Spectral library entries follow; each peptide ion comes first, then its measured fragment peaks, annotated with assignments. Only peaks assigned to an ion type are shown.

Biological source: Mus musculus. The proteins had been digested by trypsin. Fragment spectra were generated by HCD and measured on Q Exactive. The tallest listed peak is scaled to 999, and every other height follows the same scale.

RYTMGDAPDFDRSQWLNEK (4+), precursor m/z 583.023
173.056(43)[int(GD)]  185.092(41)[int(PD-CO)]  213.087(75)[int(PD)]  244.093(28)[int(NE)]
258.145(62)[y(2)-H2O]  276.156(52)[y(2)]  320.172(44)[b(2)]  373.170(35)[y(3)-NH3]
390.198(94)[y(3)]  403.209(24)[b(3)-H2O]  421.220(132)[b(3)]  512.248(395)[y(12) 3+]
524.263(29)[a(4)]  530.781(44)[y(8) 2+]  552.261(120)[b(4)]  588.294(48)[y(9) 2+]
609.282(91)[b(5)]  661.829(297)[y(10) 2+]  689.364(38)[y(5)]  707.284(41)[b(6)-NH3]
710.831(44)[y(11)-NH3 2+]  719.342(405)[y(11) 2+]  724.309(999)[b(6)]  758.862(31)[y(12)-H2O 2+]
759.358(62)[y(12)-NH3 2+]  767.350(35)[a(7)]  767.869(621)[y(12) 2+]  777.335(43)[b(7)-H2O]
795.346(316)[b(7)]  803.387(49)[y(13) 2+]  889.412(28)[y(15) 2+]
Certainty: very high, 99%

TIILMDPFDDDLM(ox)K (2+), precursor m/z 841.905
120.081(45)[Imm-F]  129.103(46)[y(1)-H2O]  147.113(43)[y(1)]  187.145(762)[a(2)]
199.181(214)[int(II-CO)]  215.140(999)[b(2)]  227.176(233)[int(II)]  245.132(37)[int(LM)]
294.149(59)[y(2)]  310.214(64)[b(3)-H2O]  328.224(736)[b(3)]  360.160(100)[int(LMD)]
407.232(55)[y(3)]  413.313(57)[a(4)]  423.299(51)[b(4)-H2O]  441.309(208)[b(4)]
473.245(111)[int(ILMD)]  475.180(33)[int(DPFD)]  498.722(104)[y(8) 2+]  522.259(64)[y(4)]
590.211(45)[int(PFDDD)]  637.290(85)[y(5)]  703.299(38)[int(PFDDDL)]  752.310(60)[y(6)]
899.384(40)[y(7)]  932.440(386)[y(8)-CH4SO]  978.430(59)[y(8)-H2O]  996.437(946)[y(8)]
1047.466(170)[y(9)-CH4SO]  1111.465(408)[y(9)]  1178.504(156)[y(10)-CH4SO]  1242.505(387)[y(10)]
1291.594(128)[y(11)-CH4SO]  1355.592(237)[y(11)]  1404.679(47)[y(12)-CH4SO]  1468.664(109)[y(12)]
Certainty: very high, 99%

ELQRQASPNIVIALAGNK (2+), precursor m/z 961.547
147.113(184)[y(1)]  261.156(261)[y(2)]  318.177(506)[y(3)]  372.188(62)[y(4)-NH3]
389.215(458)[y(4)]  502.301(264)[y(5)]  560.299(95)[b(10)-H2O 2+]  569.305(480)[b(10) 2+]
573.340(449)[y(6)]  618.840(612)[b(11) 2+]  675.382(401)[b(12) 2+]  686.417(183)[y(7)]
710.903(579)[b(13) 2+]  726.391(224)[b(6)]  785.488(92)[y(8)]  813.426(178)[b(7)]
897.025(210)[y(17) 2+]  952.547(616)[precursor-H2O 2+]  953.040(999)[precursor-NH3 2+]  1137.607(238)[b(10)]
1236.675(445)[b(11)]  1349.755(484)[b(12)]  1395.808(73)[y(14)]  1420.801(399)[b(13)]
1533.879(319)[b(14)]  1604.909(404)[b(15)]  1661.934(147)[b(16)]
Certainty: very high, 99%